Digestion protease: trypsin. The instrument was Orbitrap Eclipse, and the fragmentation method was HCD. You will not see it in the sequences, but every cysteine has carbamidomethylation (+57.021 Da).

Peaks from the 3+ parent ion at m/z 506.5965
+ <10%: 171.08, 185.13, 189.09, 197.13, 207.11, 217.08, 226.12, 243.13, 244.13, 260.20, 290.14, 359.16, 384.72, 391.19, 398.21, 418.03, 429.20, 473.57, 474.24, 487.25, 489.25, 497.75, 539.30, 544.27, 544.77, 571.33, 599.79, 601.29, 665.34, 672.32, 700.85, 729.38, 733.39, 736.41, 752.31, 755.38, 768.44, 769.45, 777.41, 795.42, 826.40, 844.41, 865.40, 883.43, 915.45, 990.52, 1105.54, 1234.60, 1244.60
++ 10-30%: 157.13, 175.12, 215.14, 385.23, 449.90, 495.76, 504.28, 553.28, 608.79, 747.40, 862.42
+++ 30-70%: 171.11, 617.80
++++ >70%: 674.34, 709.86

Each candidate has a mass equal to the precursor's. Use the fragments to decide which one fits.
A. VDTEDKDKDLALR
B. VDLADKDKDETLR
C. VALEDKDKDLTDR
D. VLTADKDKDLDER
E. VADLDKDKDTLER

C
Tally of matched b and y ions: 2 for A, 2 for B, 15 for C, 2 for D and 4 for E.

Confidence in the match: 0.99
Peak annotations: internal-AL-CO 157.13; b2 171.11; y1 175.12; internal-AL 185.13; internal-TD-CO 189.09; internal-LT-H2O 197.13; internal-LT 215.14; internal-TD 217.08; internal-LE 243.13; y4-NH3++ 244.13; y2 290.14; internal-DKD 359.16; y3 391.19; internal-ALED 429.20; y11+++ 449.90; y12+++ 473.57; y4-NH3 487.25; y8++ 495.76; y4 504.28; y9-H2O++ 544.27; y9-NH3++ 544.77; y9++ 553.28; y5-H2O 601.29; y10-H2O++ 608.79; y10++ 617.80; y11-H2O++ 665.34; y11++ 674.34; y12-H2O++ 700.85; y12++ 709.86; y6-H2O 729.38; y6 747.40; y7-H2O 844.41; y7 862.42; y8 990.52; y9 1105.54; y10 1234.60